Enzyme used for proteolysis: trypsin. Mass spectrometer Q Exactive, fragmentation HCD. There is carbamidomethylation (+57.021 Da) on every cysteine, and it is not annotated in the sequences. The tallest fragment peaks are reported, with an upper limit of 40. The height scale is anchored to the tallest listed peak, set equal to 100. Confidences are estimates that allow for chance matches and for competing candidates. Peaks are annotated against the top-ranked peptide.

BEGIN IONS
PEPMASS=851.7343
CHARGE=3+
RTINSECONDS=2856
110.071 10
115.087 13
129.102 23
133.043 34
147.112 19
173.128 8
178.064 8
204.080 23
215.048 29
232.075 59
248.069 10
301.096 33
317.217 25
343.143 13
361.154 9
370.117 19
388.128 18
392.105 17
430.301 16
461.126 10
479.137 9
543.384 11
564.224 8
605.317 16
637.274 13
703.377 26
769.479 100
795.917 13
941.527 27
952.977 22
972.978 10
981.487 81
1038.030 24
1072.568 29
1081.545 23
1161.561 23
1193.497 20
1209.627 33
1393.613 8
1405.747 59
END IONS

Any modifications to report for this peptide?
None.

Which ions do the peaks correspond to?
147.112 [y1]; 317.217 [y3]; 430.301 [y4]; 543.384 [y5]; 769.479 [y7]; 941.527 [y9]; 1072.568 [y10]; 1209.627 [y11]; 605.317 [y11^2+]; 1405.747 [y13]; 703.377 [y13^2+]; 795.917 [y15^2+]; 952.977 [y18^2+]; 981.487 [y19^2+]; 1038.030 [y20^2+]; 1081.545 [y21^2+]; 1161.561 [y22^2+]; 232.075 [b2]; 392.105 [b3]; 479.137 [b4]; 129.102 [y1-18]; 972.978 [y19-17^2+]; 461.126 [b4-18]; 204.080 [a2]; 248.069 [internal CS]; 343.143 [internal CSL-18]; 361.154 [internal CSL]; 637.274 [internal PVHMGD]; 110.071 [immonium H]; 133.043 [immonium C(cam)]

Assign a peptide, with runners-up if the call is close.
{"ACCSLGGEQGQPVHMGDPELLGIK": 0.99}